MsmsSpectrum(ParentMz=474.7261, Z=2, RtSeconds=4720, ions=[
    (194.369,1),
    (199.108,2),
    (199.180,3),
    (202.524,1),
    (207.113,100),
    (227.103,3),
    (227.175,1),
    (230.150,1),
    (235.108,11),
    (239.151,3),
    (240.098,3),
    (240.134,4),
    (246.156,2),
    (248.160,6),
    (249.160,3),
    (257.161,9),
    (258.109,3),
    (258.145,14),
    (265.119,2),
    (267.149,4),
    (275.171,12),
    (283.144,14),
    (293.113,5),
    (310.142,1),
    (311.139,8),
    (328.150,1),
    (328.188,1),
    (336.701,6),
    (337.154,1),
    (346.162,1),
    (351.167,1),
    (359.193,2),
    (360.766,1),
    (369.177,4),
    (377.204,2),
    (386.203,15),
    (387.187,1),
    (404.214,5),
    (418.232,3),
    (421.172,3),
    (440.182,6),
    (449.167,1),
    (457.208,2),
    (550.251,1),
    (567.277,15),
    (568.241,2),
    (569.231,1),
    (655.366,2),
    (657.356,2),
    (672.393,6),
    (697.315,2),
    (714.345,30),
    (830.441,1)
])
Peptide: SFFYEQK [firm]
Calculated mass: 947.4389 Da; Error: -1.3 ppm; Explained intensity: 78%; Bond coverage: 4 of 6; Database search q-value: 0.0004; Protein's organism: Chlorobaculum tepidum; Measured neutral mass: 947.438 Da
Fragment ions:
y2	275.17
y3	404.21
y4	567.28
y5	714.35
b2	235.11
y2-H2O	257.16
y2-NH3	258.15
y3-H2O	386.20
y3-NH3	387.19
y4-NH3	550.25
y5-NH3	697.32
a2	207.11
internal EQ-H2O	240.10
internal EQ	258.11
internal YE-CO	265.12
internal FY-CO	283.14
internal YE	293.11
internal FY	311.14
internal YEQ	421.17
internal FYE	440.18
internal FYEQ	568.24

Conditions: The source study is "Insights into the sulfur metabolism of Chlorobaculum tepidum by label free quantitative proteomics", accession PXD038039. Origin (species): Chlorobaculum tepidum TLS. Label-free proteomics of the green sulfur bacterium Chlorobaculum tepidum at different metabolic states: sulfur production (10 h), start (20 h) and end (40 h) of sulfur consumption after incubation. Whole cell lysates and purified extracellular sulfur globules were analysed. enzyme=trypsin. Fragmentation technique: HCD.